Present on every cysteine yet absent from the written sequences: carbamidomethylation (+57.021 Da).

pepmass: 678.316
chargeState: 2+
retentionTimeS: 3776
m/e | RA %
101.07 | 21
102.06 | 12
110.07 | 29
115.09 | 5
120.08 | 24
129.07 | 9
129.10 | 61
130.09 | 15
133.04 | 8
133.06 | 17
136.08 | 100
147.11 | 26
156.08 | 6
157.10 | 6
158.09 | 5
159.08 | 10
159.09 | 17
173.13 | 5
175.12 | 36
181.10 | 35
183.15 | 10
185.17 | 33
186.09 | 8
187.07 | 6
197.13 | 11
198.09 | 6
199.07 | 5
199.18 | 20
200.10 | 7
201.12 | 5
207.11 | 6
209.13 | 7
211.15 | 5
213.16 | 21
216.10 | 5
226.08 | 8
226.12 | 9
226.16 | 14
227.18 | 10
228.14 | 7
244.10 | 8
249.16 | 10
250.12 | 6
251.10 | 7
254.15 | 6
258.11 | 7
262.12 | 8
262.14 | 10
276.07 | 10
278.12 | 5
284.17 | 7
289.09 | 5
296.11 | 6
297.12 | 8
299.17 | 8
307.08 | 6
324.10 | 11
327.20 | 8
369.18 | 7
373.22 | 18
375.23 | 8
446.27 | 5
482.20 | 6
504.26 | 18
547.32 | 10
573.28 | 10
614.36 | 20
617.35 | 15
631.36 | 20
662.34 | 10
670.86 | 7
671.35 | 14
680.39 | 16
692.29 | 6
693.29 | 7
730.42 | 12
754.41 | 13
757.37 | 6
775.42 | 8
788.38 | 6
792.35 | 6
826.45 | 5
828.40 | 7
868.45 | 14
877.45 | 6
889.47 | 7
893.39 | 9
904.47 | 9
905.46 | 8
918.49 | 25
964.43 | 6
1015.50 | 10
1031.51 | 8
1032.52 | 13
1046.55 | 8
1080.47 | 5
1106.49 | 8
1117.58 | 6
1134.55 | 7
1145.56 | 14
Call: YCQELDTALDK [firm, 99%]
Molecular formula: C57H90N14O22S; Monoisotopic mass: 1354.6075 Da; Explained intensity: 28%; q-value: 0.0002; From protein: Thioredoxin domain-containing protein (CAALFM_C301140WA, A0A1D8PJ36); Protein positions: 207-217; Protein's organism: Candida albicans; Neutral mass: 1354.617 Da
Explained peaks:
y1: 147.11
y2: 262.14
y3: 375.23
y4: 446.27
y5: 547.32
y6: 662.34
y7: 775.42
y8: 904.47
y9: 1032.52
b2: 324.10
y1-H2O: 129.10
y1-NH3: 130.09
y9-NH3: 1015.50
a2: 296.11
imm(Q): 101.07
imm(E): 102.06
imm(C(cam)): 133.04
imm(Y): 136.08

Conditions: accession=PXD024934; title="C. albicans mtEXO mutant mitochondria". Origin (species): Candida albicans. The peptides result from digestion with trypsin. Instrument = LTQ Orbitrap Elite; fragmentation = HCD.